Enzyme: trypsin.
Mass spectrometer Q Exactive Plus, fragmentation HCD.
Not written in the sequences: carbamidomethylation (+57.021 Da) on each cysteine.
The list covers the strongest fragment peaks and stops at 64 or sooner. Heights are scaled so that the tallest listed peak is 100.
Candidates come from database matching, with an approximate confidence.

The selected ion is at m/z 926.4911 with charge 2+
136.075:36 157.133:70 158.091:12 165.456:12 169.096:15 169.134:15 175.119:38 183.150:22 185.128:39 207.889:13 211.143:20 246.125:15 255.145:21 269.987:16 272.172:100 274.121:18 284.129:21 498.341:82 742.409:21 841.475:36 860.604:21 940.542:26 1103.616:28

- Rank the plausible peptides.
  ALFGSCLYVVEDLLPR - 99%

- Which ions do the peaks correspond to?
  272.172 y2+; 498.341 y4+; 157.133 a2+; 185.128 b2+; 175.119 y1+; 841.475 y7+; 136.075 imm Y; 1103.616 y9+; 940.542 y8+; 183.150 internal-LP-CO; 742.409 y6+; 255.145 y2-NH3+; 211.143 internal-LP; 274.121 internal-CL; 246.125 internal-CL-CO; 158.091 y1-NH3+

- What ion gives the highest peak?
  m/z 272.172 represents y2+, namely the last 2 residues (PR), charge 1+.

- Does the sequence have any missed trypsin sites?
  Count: 0.